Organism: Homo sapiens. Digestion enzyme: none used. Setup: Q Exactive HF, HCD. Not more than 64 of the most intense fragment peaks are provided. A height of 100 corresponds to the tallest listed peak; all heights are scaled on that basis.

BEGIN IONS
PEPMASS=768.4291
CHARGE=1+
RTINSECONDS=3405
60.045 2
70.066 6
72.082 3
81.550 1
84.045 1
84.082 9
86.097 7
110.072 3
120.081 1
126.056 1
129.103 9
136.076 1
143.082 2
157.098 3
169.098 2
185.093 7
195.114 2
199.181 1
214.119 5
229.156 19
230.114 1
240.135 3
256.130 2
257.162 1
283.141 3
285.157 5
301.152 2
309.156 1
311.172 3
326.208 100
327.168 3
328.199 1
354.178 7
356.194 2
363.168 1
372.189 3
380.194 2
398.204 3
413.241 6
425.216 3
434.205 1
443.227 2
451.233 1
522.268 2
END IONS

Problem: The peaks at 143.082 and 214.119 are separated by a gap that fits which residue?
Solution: Delta = 71.037; match: alanine (A) (residue mass 71.037).

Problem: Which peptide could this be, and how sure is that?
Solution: AAAAASPPL, 0.99

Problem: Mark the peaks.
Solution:
229.156 → y2
326.208 → y3
413.241 → y4
143.082 → b2
214.119 → b3
285.157 → b4
356.194 → b5
443.227 → b6
425.216 → b6-H2O
522.268 → b7-H2O
257.162 → a4
328.199 → a5
157.098 → internal SP-CO
185.093 → internal SP
195.114 → internal PP
230.114 → internal AAS
256.130 → internal ASP
301.152 → internal AAAS
327.168 → internal AASP
60.045 → immonium S
70.066 → immonium P
86.097 → immonium L/I